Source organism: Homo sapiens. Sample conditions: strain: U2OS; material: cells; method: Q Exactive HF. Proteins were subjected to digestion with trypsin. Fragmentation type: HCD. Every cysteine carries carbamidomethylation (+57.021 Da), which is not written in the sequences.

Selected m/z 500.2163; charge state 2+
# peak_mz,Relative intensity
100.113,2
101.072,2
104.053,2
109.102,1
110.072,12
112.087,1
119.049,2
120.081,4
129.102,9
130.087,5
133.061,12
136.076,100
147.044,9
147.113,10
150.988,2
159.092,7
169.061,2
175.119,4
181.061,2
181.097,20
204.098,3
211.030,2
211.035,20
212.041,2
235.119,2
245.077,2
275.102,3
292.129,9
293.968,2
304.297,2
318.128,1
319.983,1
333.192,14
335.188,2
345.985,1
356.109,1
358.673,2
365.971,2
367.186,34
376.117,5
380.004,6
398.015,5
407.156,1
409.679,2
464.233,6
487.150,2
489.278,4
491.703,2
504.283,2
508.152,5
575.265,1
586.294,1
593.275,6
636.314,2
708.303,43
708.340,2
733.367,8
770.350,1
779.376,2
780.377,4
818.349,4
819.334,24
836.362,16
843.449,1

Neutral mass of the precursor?
First m/z − 1.00728, then × 2: 998.418 Da.

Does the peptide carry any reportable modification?
Modifications to report: none.

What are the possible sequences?
YQDEMWK - 99%

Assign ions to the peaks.
* 136.076 = immonium Y
* 708.303 = y5
* 819.334 = y6-NH3
* 836.362 = y6
* 333.192 = y2
* 147.113 = y1
* 292.129 = b2
* 129.102 = y1-H2O
* 159.092 = immonium W
* 464.233 = y3
* 593.275 = y4
* 376.117 = int. DEM
* 130.087 = y1-NH3
* 818.349 = y6-H2O
* 275.102 = b2-NH3
* 409.679 = y6-H2O++
* 101.072 = immonium Q
* 245.077 = int. DE
* 104.053 = immonium M
* 491.703 = precursor-NH3++
* 407.156 = b3
* 318.128 = int. MW
* 575.265 = y4-H2O